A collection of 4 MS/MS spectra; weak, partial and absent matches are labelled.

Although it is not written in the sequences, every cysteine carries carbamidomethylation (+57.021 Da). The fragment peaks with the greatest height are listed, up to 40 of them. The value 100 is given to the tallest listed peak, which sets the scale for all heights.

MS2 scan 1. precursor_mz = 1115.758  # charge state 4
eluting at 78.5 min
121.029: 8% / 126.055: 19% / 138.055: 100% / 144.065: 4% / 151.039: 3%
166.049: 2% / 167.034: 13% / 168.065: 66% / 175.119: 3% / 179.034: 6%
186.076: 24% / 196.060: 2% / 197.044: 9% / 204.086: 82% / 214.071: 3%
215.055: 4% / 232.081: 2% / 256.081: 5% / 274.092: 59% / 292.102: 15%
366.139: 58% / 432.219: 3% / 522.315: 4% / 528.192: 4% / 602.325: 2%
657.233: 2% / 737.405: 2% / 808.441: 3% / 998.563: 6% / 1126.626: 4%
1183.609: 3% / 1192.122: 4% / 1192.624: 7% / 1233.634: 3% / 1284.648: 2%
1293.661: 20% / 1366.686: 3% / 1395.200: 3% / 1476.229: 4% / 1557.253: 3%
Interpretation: LGLSFNSISAVDNGSLANTPHLR, glycosylated (about 2077 Da of glycan, composition uncertain) - strong, 90%
Fragment assignments:
138.055 → HexNAc fragment oxonium
144.065 → HexNAc fragment oxonium
168.065 → HexNAc-2H2O oxonium
175.119 → y1
186.076 → HexNAc-H2O oxonium
204.086 → HexNAc oxonium
366.139 → HexHexNAc oxonium
432.219 → y12(3+)
522.315 → y4
528.192 → Hex2HexNAc oxonium
737.405 → y6
808.441 → y7
1192.122 → Y0(2+)
1192.624 → Y0(2+)+i
1293.661 → Y1(2+)
1366.686 → Y1+Fuc(2+)
1395.200 → Y2(2+)
1476.229 → Y3(2+)
1557.253 → Y4(2+)

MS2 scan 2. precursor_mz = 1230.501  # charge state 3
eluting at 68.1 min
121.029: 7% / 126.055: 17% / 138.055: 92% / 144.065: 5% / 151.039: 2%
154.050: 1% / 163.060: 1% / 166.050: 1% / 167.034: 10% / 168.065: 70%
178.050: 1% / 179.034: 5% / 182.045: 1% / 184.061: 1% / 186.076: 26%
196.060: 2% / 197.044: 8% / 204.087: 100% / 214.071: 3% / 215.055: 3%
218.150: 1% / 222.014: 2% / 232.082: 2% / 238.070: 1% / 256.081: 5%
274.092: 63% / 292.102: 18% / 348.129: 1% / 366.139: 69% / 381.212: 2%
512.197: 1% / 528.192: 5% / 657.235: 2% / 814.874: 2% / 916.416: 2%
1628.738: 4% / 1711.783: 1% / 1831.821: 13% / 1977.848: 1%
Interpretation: no confident match

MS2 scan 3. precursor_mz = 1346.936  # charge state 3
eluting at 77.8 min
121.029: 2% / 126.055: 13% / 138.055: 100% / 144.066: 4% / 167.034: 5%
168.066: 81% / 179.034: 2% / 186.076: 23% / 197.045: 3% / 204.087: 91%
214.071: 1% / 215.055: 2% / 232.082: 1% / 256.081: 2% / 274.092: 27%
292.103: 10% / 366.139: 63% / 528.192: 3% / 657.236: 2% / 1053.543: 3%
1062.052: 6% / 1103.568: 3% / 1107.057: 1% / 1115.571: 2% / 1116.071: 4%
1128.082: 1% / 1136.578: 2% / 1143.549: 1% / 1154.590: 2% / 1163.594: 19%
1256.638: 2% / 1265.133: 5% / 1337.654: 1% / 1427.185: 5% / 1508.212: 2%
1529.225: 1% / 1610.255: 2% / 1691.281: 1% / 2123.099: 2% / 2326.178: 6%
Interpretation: no peptide assigned

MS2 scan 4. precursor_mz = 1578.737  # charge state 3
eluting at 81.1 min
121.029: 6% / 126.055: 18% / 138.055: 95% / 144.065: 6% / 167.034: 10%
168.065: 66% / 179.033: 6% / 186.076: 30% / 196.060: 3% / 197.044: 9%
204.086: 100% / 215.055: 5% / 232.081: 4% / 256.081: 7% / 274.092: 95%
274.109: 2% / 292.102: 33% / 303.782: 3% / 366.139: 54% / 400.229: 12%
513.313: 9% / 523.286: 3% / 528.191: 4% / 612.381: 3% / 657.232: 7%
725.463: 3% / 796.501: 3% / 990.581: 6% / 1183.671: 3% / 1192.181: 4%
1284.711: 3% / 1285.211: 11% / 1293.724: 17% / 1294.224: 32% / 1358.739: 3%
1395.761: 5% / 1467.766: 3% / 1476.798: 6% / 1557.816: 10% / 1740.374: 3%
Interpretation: QLINALQIN(+2350.83)NTAVGHALVLPAGR - strong, 90%
Modified residues: an N-glycan of composition HexNAc4Hex5Fuc1NeuAc2 on N9 | Elemental formula: C195H325N39O95 | From protein: Collagen alpha-3(VI) chain (COL6A3, P12111)
Fragment assignments:
138.055 → HexNAc fragment oxonium
144.065 → HexNAc fragment oxonium
168.065 → HexNAc-2H2O oxonium
186.076 → HexNAc-H2O oxonium
204.086 → HexNAc oxonium
274.092 → NeuAc-H2O oxonium
292.102 → NeuAc oxonium
366.139 → HexHexNAc oxonium
400.229 → y4
513.313 → y5
523.286 → b5-17
528.191 → Hex2HexNAc oxonium
612.381 → y6
657.232 → HexHexNAcNeuAc oxonium
725.463 → y7
796.501 → y8
990.581 → y10
1192.181 → Y0(2+)
1293.724 → Y1(2+)
1294.224 → Y1(2+)+i
1358.739 → y14-17

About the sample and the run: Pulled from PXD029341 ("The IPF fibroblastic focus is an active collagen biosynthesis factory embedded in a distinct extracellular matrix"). The specimen is from Homo sapiens. The protease here was trypsin. Instrument: Q Exactive HF (fragmentation by HCD).